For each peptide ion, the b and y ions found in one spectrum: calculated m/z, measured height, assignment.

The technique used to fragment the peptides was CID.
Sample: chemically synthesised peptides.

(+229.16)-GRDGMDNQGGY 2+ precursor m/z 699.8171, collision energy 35
<peaks>
[239.1026:10] "y2",
[287.1917:20] "b1",
[373.6945:20] "b5^2+",
[424.1827:30] "y4",
[431.2079:999] "b6^2+",
[443.2928:40] "b2",
[488.2294:140] "b7^2+",
[538.2256:290] "y5",
[552.2587:240] "b8^2+",
[556.7249:20] "y10^2+",
[558.3197:519] "b3",
[580.7694:260] "b9^2+",
[609.2802:450] "b10^2+",
[615.3412:30] "b4",
[653.2526:70] "y6",
[746.3817:40] "b5",
[784.2930:10] "y7",
[841.3145:190] "y8",
[861.4086:689] "b6",
[975.4515:30] "b7",
[1103.5101:20] "b8",
[1160.5316:10] "b9"
</peaks>

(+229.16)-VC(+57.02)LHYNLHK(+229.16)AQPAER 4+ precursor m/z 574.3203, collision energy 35
<peaks>
[175.1190:83] "y1",
[329.2386:83] "b1",
[336.1772:21] "y6^2+",
[343.5399:42] "y7^3+",
[370.2097:500] "b4^2+",
[375.1987:62] "y3",
[389.2262:125] "y8^3+",
[422.8920:21] "b8^3+",
[426.9208:62] "y9^3+",
[451.7414:229] "b5^2+",
[464.9352:104] "y10^3+",
[472.2514:395] "y4",
[489.2693:291] "b2",
[508.7629:833] "b6^2+",
[514.8062:500] "y7^2+",
[519.2896:375] "y11^3+",
[541.9780:916] "b9^3+",
[565.3049:500] "b7^2+",
[565.6570:687] "b10^3+",
[583.3356:479] "y8^2+",
[600.3100:83] "y5",
[602.3533:583] "b3",
[608.3432:603] "b11^3+",
[633.8344:104] "b8^2+",
[639.8776:562] "y9^2+",
[640.6942:166] "b12^3+",
[656.0142:166] "y14^3+",
[664.3732:146] "b13^3+",
[671.3471:270] "y6",
[696.8991:770] "y10^2+",
[707.3874:812] "b14^3+",
[739.4122:312] "b4",
[778.4308:999] "y11^2+",
[812.4633:416] "b9^2+",
[846.9602:42] "y12^2+",
[847.9819:62] "b10^2+",
[902.4756:42] "b5",
[903.5023:21] "y13^2+",
[912.0112:42] "b11^2+",
[1129.6025:21] "b7"
</peaks>

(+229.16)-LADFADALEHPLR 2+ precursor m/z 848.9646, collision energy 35
<peaks>
[288.2030:10] "y2",
[343.2543:200] "b1",
[385.2558:120] "y3",
[414.2914:130] "b2",
[418.2429:10] "y7^2+",
[522.3147:759] "y4",
[529.3184:999] "b3",
[584.8091:20] "y10^2+",
[642.3226:50] "y11^2+",
[651.3573:60] "y5",
[656.8404:80] "b10^2+",
[676.3867:180] "b4",
[677.8411:120] "y12^2+",
[705.3668:50] "b11^2+",
[747.4238:160] "b5",
[761.9088:80] "b12^2+",
[764.4413:100] "y6",
[835.4785:899] "y7",
[862.4508:819] "b6",
[933.4879:150] "b7",
[950.5054:130] "y8",
[1021.5425:190] "y9",
[1046.5720:150] "b8",
[1168.6110:909] "y10",
[1175.6146:699] "b9",
[1283.6378:190] "y11",
[1312.6735:140] "b10",
[1354.6750:280] "y12",
[1522.8103:120] "b12"
</peaks>

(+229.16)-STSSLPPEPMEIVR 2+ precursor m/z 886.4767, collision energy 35
<peaks>
[317.2022:20] "b1",
[387.2714:20] "y3",
[418.2499:30] "b2",
[505.2820:50] "b3",
[592.3140:350] "b4",
[647.3545:20] "y5",
[677.8554:190] "y12^2+",
[705.3980:579] "b5",
[728.3792:10] "y13^2+",
[744.4073:370] "y6",
[802.4508:30] "b6",
[873.4499:10] "y7",
[970.5026:80] "y8",
[1028.5461:180] "b8",
[1067.5554:999] "y9",
[1180.6394:60] "y10",
[1267.6715:50] "y11",
[1354.7035:30] "y12",
[1385.6820:30] "b11",
[1455.7512:30] "y13",
[1498.7661:10] "b12",
[1597.8345:20] "b13"
</peaks>

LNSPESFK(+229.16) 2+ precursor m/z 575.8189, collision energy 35
<peaks>
[228.1343:150] "b2",
[315.1663:230] "b3",
[376.2757:529] "y1",
[412.2191:20] "b4",
[418.7394:769] "y5^2+",
[462.2554:999] "y6^2+",
[519.2769:70] "y7^2+",
[523.3442:270] "y2",
[541.2617:60] "b5",
[610.3762:340] "y3",
[628.2937:40] "b6",
[739.4188:110] "y4",
[775.3621:120] "b7",
[836.4716:679] "y5",
[923.5035:230] "y6"
</peaks>